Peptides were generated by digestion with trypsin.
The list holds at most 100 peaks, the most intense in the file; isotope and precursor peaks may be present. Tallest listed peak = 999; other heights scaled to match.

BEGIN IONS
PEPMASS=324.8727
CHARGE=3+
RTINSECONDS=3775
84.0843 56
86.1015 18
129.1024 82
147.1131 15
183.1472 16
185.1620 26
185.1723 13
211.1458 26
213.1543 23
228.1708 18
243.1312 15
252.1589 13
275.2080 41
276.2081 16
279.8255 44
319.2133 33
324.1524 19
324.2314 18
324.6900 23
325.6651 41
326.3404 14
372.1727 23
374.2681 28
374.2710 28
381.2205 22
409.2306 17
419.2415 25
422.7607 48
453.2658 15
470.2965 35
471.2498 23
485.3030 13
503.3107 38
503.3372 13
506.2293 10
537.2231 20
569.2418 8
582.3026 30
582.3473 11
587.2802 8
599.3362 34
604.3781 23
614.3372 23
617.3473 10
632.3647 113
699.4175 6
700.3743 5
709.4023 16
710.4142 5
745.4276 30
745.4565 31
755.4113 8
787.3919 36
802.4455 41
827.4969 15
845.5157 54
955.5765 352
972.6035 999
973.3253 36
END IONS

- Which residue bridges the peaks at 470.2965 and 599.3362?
  A difference of 129.0397 is observed; it matches glutamate (E), residue mass 129.0426.

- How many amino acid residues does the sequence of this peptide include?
  A total of 8 residues.

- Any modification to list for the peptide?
  No, none.

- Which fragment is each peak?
  147.1131 y1 | 275.2080 y2 | 374.2710 y3 | 503.3107 y4 | 252.1589 y4++ | 632.3647 y5 | 745.4565 y6 | 422.7607 y7++ | 228.1708 b2 | 470.2965 b4 | 599.3362 b5 | 129.1024 y1-H2O | 485.3030 y4-H2O | 827.4969 y7-NH3 | 211.1458 b2-NH3 | 453.2658 b4-NH3 | 582.3026 b5-NH3 | 972.6035 precursor

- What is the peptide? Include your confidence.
  KVIEEVKK
Certainty: high
Runners-up: none in contention

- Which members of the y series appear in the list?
  y1, y2, y3, y4, y5, y6 and y7.

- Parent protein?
  Chaperone protein ClpB (clpB, P71404, Helicobacter pylori), residues 259 to 266.